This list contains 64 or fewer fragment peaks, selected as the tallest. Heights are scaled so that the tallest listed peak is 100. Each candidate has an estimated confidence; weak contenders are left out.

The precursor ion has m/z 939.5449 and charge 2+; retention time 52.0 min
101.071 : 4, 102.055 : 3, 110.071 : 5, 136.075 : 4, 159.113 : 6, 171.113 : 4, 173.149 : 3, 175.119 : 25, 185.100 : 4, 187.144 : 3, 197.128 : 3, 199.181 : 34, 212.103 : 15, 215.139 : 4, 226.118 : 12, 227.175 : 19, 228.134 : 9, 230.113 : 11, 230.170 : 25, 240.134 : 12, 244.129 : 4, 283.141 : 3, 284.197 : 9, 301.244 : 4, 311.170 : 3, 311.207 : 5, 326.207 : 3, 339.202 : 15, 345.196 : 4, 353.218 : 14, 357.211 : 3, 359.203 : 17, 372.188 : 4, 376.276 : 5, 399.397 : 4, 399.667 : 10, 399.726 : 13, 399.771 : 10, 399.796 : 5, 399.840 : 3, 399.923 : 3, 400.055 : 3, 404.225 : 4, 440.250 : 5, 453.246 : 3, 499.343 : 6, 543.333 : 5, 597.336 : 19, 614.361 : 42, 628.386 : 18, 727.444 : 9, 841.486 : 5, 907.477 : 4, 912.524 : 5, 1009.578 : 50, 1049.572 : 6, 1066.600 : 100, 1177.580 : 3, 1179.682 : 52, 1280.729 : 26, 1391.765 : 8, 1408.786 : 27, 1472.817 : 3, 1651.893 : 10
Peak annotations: [(175.119, "y1"), (404.225, "y3"), (614.361, "y5"), (727.444, "y6"), (841.486, "y7"), (912.524, "y8"), (1009.578, "y9"), (1066.600, "y10"), (1179.682, "y11"), (1280.729, "y12"), (1408.786, "y13"), (227.175, "b2"), (284.197, "b3"), (597.336, "y5-NH3"), (1049.572, "y10-NH3"), (1391.765, "y13-NH3"), (353.218, "b4-H2O"), (199.181, "a2"), (171.113, "internal IG"), (187.144, "internal TL-CO"), (197.128, "internal TL-H2O"), (212.103, "internal QT-H2O"), (215.139, "internal TL"), (226.118, "internal GPA"), (228.134, "internal VQ"), (230.113, "internal QT"), (244.129, "internal GSV"), (283.141, "internal PAN"), (339.202, "internal LGPA"), (357.211, "internal IGSV"), (372.188, "internal GSVQ"), (440.250, "internal PLTQ"), (101.071, "immonium Q")]
Possible identities:
- IIGSVQTLGPANLPLTQR - near certain
Modifications: none | Explained intensity: 73% | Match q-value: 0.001 | From protein: Angiotensin-converting enzyme (Ace, P47820) | Position in protein: 126-143 | Neutral mass: 1877.075 Da | Order not shown by the fragments: S4-V5, P14-L15, T16-Q17

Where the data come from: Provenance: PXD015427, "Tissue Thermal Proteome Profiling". Taxon: Rattus norvegicus. Protease: trypsin. How were the spectra acquired? On Q Exactive, using HCD.